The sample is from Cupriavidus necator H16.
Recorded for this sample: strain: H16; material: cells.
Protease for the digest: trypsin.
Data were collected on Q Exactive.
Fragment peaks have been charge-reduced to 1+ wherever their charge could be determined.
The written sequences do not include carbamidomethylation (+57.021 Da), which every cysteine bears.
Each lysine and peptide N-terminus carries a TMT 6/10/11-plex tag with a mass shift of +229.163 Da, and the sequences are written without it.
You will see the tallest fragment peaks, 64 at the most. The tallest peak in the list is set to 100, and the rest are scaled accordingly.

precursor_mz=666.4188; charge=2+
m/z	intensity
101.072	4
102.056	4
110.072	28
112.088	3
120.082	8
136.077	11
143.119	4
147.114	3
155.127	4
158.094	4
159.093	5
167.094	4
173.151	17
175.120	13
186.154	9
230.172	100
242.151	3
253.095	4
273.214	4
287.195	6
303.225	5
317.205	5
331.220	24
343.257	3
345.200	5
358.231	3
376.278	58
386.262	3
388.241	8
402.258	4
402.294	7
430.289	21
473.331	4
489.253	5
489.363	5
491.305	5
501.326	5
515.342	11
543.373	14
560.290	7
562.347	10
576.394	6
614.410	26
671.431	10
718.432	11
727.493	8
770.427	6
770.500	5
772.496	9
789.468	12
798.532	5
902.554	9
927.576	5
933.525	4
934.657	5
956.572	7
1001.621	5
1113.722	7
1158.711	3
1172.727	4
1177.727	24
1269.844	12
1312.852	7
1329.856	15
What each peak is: 376.28 = y1; 491.31 = y2; 562.35 = y3; 718.43 = y5; 789.47 = y6; 902.55 = y7; 1001.62 = y8; 331.22 = b1; 430.29 = b2; 543.37 = b3; 614.41 = b4; 671.43 = b5; 770.50 = b6; 956.57 = b8; 303.23 = a1; 402.29 = a2; 242.15 = internal LAG; 230.17 = cleaved tag
Candidates: {"TVLAGVADK": "99%"}
Mods: only the fixed ones
Chemical formula: C54[13C]8H108N12[15N]2O17
Calculated mass: 1330.8226 Da
Bonds covered: 8 of 8
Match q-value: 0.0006
Precursor neutral mass: 1330.823 Da
Specificity: one end was not made by the enzyme
Residues the ladder does not order: none